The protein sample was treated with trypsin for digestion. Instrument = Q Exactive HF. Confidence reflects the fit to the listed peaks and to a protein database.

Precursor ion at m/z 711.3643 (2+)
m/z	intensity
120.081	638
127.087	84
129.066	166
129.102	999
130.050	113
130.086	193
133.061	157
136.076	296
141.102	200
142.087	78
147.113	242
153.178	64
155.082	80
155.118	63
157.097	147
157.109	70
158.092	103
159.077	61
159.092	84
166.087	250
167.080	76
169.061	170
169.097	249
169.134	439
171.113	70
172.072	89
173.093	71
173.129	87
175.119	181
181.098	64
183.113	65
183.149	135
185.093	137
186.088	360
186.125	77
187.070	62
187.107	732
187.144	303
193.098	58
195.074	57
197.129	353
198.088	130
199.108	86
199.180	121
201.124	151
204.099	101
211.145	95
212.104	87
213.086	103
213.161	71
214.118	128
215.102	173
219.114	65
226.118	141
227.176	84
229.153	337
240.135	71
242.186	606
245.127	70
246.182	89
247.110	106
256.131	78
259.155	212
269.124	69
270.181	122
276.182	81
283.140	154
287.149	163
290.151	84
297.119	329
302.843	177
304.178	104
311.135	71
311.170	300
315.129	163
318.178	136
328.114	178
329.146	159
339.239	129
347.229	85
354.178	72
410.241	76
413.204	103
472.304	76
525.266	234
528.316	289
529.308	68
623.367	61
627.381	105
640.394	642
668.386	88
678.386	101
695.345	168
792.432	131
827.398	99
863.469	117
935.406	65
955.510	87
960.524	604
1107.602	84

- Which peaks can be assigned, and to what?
    175.119 y1 +R
  678.386 y5
  792.432 y6 +N
  863.469 y7 +A
  960.524 y8 +P
  1107.602 y9 +F
  187.070 b2 +EG
  315.129 b3 +Q
  157.109 y1-H2O
  158.092 y1-NH3
  169.061 b2-H2O
  297.119 b3-H2O
  159.077 a2
  120.081 F immonium
  136.076 Y immonium

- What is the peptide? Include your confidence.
  EGQFPANYVQLR (confidence 99%)

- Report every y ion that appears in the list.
  y1, y5, y6, y7, y8 and y9.

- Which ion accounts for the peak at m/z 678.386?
  The ion at m/z 678.386 is y5, corresponding to the last 5 residues (YVQLR), charge 1+.

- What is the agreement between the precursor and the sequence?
  From the calculated m/z, 711.3622, an error of +2.9 ppm follows.

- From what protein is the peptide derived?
  Protein hob1 (Aud_003709, A0A8H3RNP5, Aspergillus udagawae), residues 395 to 406; number of other genes with the same peptide: 1.